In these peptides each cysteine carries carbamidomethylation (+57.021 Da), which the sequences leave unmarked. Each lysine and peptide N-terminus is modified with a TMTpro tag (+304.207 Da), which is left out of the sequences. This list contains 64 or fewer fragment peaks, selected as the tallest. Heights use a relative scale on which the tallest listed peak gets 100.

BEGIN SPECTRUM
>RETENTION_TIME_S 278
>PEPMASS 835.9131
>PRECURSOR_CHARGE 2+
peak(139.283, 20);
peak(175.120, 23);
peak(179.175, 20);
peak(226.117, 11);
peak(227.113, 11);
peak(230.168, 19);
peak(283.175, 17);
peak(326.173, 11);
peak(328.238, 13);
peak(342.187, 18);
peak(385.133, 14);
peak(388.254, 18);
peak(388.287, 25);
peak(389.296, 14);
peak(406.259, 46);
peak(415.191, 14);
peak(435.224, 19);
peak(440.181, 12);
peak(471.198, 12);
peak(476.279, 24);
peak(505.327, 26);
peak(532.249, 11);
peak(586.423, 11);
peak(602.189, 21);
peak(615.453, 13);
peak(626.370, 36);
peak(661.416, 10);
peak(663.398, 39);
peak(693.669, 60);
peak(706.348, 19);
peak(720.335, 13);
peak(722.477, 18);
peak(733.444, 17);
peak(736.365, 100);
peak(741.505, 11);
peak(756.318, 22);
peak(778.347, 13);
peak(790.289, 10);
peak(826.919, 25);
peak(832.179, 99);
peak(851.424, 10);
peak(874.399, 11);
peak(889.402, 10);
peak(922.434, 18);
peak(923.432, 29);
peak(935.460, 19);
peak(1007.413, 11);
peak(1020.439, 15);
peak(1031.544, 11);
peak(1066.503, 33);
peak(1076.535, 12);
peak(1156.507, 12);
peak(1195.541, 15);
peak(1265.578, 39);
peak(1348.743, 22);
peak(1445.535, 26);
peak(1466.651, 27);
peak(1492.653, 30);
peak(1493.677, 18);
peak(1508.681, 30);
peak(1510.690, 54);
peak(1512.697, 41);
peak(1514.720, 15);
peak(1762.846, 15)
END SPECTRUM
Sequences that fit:
#1 TVEDADMELTSR - 99%
Modified residues: only the fixed ones
Calculated monoisotopic mass: 1669.8154 Da
Precursor error: -2.2 ppm
Bond coverage: 7 of 11
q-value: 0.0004
From protein: Anaphase-promoting complex subunit 5 (ANAPC5, Q9UJX4)
Organism: Homo sapiens
Measured neutral mass: 1669.812 Da
Fragment ions:
| m/z | ion |
|---|---|
| 175.120 | y1 +R |
| 476.279 | y4 +LTS |
| 736.365 | y6 +ME |
| 922.434 | y8 +AD |
| 1265.578 | y11 +VED |
| 406.259 | b1 +T |
| 505.327 | b2 +V |
| 935.460 | b6 |
| 1066.503 | b7 +M |
| 1195.541 | b8 +E |
| 1020.439 | y9-NH3 |
| 826.919 | parent-H2O²⁺ |

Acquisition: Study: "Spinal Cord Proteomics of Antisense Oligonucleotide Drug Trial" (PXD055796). Organism of origin: Homo sapiens. Conditions of this sample: run type: fraction series; material: spinal cord tissue; extract: high-pH reversed-phase peptide fraction; fraction: 28. Proteins were proteolysed with trypsin. MS2 spectra: HCD, acquired on Orbitrap Astral.